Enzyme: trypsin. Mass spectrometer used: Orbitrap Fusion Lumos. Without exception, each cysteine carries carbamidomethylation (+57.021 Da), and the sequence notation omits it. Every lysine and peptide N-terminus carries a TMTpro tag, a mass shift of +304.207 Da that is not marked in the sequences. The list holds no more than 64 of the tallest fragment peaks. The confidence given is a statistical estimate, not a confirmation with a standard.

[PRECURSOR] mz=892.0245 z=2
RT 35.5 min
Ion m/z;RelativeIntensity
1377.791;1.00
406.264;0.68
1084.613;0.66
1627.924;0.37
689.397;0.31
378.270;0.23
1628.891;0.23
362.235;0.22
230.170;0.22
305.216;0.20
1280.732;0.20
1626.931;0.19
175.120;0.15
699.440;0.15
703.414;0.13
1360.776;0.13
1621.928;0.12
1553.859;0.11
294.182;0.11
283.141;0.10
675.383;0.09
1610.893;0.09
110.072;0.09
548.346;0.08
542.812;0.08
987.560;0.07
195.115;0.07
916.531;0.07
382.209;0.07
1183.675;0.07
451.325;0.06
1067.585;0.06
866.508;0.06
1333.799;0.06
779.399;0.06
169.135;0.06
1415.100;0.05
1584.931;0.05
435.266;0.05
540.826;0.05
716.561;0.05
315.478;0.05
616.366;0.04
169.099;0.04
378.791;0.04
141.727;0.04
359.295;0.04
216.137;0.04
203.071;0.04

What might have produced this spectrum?
TPPVPANVSGATVLR 0.99

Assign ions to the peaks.
internal-PA = 169.099 | y1 = 175.120 | internal-PP = 195.115 | internal-PAN = 283.141 | internal-PPV = 294.182 | cleaved tag = 305.216 | a1 = 378.270 | internal-VPAN = 382.209 | b1 = 406.264 | y11^2 = 542.812 | y14^2 = 689.397 | b4 = 699.440 | y7 = 703.414 | y9 = 916.531 | y10 = 987.560 | y11-17 = 1067.585 | y11 = 1084.613 | y12 = 1183.675 | y13 = 1280.732 | y14-17 = 1360.776 | y14 = 1377.791

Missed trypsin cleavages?
Zero.

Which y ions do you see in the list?
y1, y7, y9, y10, y11, y12, y13 and y14.

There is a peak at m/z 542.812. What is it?
The m/z 542.812 peak is y11^2, meaning the last 11 residues (PANVSGATVLR), charge 2+.